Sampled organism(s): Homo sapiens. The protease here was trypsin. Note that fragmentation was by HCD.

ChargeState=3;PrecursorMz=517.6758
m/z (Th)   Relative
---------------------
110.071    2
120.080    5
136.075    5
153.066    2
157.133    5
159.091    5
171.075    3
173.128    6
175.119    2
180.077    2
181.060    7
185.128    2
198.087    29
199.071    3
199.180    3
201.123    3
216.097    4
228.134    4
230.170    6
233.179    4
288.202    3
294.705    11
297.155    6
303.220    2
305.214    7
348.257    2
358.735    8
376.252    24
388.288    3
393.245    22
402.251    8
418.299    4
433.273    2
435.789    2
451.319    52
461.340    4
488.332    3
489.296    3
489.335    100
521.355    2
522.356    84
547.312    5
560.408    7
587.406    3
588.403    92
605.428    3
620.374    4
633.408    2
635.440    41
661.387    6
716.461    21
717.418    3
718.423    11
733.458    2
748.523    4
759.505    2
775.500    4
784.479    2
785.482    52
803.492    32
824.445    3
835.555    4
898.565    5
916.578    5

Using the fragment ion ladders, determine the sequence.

The uncharged mass of the precursor at m/z 517.6758 (3+) is 1550.006 Da.

y-ion ladder, read starting at the C-terminus, from H2O plus a proton (19.018):
y1 451.319: +432.301 = K(+304.21)
y2 522.356: +71.037 = A
y3 635.440: +113.084 = L/I
y4 748.523: +113.083 = L/I
y5 835.555: +87.032 = S
Remainder from the last y ion to MH+: 715.46 = a gap that this step does not resolve

Start at 1.007 (a proton) and follow the b series from the N-terminus:
b1 376.252: +375.245 = A with the terminal +304.21
b2 489.335: +113.083 = L/I
b3 588.403: +99.068 = V
b4 716.461: +128.058 = Q
b5 803.492: +87.031 = S
b6 916.578: +113.086 = L/I
How far from the last b ion to MH+ minus water? 616.42 = a gap that this step does not resolve

Calculated mass 1550.005 Da; matched peptide (tmtpro)-ALVQSLLAK(tmtpro). These steps cannot tell L from I.

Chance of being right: 99%
Interpreted peaks:
- 451.319: y1
- 522.356: y2
- 635.440: y3
- 748.523: y4
- 835.555: y5
- 376.252: b1
- 489.335: b2
- 588.403: b3
- 716.461: b4
- 803.492: b5
- 916.578: b6
- 785.482: b5-H2O
- 898.565: b6-H2O
- 348.257: a1
- 461.340: a2
- 560.408: a3
- 775.500: a5
- 157.133: int. LA-CO
- 173.128: int. SL-CO
- 185.128: int. LA
- 198.087: int. QS-H2O
- 201.123: int. SL
- 216.097: int. QS
- 228.134: int. VQ
- 305.214: whole tag